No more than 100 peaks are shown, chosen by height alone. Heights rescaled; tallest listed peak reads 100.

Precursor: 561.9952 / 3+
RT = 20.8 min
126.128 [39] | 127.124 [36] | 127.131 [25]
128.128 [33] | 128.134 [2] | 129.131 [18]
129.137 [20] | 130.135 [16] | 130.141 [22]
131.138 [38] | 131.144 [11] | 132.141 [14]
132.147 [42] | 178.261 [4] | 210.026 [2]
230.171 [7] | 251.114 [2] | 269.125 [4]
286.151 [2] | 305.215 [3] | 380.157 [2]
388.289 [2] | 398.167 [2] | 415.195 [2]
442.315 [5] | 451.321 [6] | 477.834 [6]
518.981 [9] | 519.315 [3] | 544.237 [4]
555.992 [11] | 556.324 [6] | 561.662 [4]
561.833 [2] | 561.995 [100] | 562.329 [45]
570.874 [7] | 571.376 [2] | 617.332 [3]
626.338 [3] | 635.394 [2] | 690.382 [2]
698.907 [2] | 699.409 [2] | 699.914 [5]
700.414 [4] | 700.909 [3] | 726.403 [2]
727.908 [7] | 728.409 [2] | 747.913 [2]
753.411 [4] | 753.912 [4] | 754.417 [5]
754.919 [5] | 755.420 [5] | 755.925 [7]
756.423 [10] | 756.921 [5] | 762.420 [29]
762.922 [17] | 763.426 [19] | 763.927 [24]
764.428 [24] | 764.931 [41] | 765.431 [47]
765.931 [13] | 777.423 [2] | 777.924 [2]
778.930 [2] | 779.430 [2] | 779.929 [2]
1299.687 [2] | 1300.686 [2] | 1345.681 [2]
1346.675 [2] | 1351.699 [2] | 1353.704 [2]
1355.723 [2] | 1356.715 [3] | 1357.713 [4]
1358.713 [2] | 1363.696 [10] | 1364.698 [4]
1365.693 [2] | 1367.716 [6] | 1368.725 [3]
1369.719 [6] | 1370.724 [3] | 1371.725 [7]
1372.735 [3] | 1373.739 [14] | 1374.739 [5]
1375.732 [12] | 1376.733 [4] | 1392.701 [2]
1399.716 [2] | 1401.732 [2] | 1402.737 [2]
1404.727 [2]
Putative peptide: EREEWAK(tmtpro)K(tmtpro)
Estimated confidence: very strong
Elemental formula: C63[13C]14H124N16[15N]4O21 | Calculated mass: 1682.9601 Da | Matched intensity: 56% | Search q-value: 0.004 | Source protein: Cytochrome b-c1 complex subunit 7 (Uqcrb, Q9D855) | Species: Mus musculus | Neutral mass: 1682.964 Da | Order not shown by the fragments: none
Fragment ions: {"451.321": "y1", "442.315": "y2++", "477.834": "y3++", "570.874": "y4++", "635.394": "y5++", "699.914": "y6++", "518.981": "y7+++", "286.151": "b2", "415.195": "b3", "544.237": "b4", "617.332": "b7++", "269.125": "b2-NH3", "398.167": "b3-NH3", "555.992": "p-H2O+++", "561.995": "p+++", "305.215": "tag ion", "126.128": "tag reporter", "127.124": "tag reporter", "127.131": "tag reporter", "128.128": "tag reporter", "128.134": "tag reporter", "129.131": "tag reporter", "129.137": "tag reporter", "130.135": "tag reporter", "130.141": "tag reporter", "131.138": "tag reporter", "131.144": "tag reporter", "132.141": "tag reporter", "132.147": "tag reporter", "519.315": "y7+++ iso1", "556.324": "p-H2O+++ iso1", "562.329": "p+++ iso1", "571.376": "y4++ iso1", "700.414": "y6++ iso1", "700.909": "y6++ iso2"}

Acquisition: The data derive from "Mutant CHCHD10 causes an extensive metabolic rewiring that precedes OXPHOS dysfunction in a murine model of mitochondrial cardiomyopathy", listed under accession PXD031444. Sample origin: Mus musculus. Experimental condition: material: heart. The protein sample was treated with trypsin for digestion. Fragmentation was carried out by HCD, with Orbitrap Fusion Lumos as the instrument.